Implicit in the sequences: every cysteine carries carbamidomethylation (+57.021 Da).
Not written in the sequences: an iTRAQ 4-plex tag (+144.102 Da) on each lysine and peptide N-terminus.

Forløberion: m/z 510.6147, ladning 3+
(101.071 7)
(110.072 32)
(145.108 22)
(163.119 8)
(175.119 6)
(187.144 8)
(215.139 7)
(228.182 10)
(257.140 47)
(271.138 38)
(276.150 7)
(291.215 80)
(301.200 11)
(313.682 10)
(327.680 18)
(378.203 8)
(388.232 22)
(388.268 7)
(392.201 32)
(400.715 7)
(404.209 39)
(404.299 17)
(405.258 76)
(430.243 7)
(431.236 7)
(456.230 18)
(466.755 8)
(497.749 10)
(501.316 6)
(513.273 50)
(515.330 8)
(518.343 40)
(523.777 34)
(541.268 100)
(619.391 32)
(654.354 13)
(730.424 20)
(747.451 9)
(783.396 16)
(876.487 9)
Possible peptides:
1. MQHLEQTLNK, 0.99
Calculated monoisotopic mass: 1528.8275 Da
Matched intensity: 78%
Residues the ladder does not order: none
Ion assignments:
Imm-Q	101.071
Imm-H	110.072
tag ion	145.108
internal TL-CO	187.144
internal TL	215.139
b3^2	271.138
b1	276.150
y1	291.215
b4^2	327.680
y2-NH3	388.232
b5^2	392.201
b2	404.209
y2	405.258
b6^2	456.230
b7-H2O^2	497.749
y3-NH3	501.316
a3	513.273
y3	518.343
b3	541.268
y4	619.391
b4	654.354
y5-NH3	730.424
y5	747.451
b5	783.396
y6	876.487

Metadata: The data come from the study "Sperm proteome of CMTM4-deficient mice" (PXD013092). Material from Mus musculus was analysed. Conditions of this sample: material: sperm; itraq mix: Cmtm4 knockout and wild type. Protease used: trypsin. Instrument of acquisition: Q Exactive.